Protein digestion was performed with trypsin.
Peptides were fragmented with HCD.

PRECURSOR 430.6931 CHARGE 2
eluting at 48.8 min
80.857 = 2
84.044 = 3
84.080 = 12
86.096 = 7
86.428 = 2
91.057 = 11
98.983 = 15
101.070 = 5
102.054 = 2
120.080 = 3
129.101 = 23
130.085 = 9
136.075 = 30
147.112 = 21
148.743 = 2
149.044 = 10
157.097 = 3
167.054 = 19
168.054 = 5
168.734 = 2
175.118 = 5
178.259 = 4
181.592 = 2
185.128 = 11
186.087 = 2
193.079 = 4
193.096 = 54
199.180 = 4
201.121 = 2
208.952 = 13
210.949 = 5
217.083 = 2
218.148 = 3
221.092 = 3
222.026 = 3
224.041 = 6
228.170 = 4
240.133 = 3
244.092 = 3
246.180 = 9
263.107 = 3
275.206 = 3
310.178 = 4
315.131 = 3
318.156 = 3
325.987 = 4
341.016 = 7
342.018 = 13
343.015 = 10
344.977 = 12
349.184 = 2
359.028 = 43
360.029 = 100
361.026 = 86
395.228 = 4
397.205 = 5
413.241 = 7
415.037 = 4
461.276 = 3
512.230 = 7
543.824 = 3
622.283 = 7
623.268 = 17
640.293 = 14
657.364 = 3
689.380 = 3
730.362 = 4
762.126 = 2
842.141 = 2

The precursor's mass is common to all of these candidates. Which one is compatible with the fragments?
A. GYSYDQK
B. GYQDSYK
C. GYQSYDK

B, namely GYQDSYK. Totals of matched b and y ions: 3 for A, 6 for B and 4 for C.

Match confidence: near certain, 99%
Fragment annotation: 147.11 = y1 +K, 310.18 = y2 +Y, 397.21 = y3 +S, 512.23 = y4 +D, 640.29 = y5 +Q, 221.09 = b2 +GY, 129.10 = y1-H2O, 130.09 = y1-NH3, 622.28 = y5-H2O, 623.27 = y5-NH3, 193.10 = a2, 84.04 = immonium Q-NH3, 84.08 = immonium K-NH3, 101.07 = immonium Q, 136.08 = immonium Y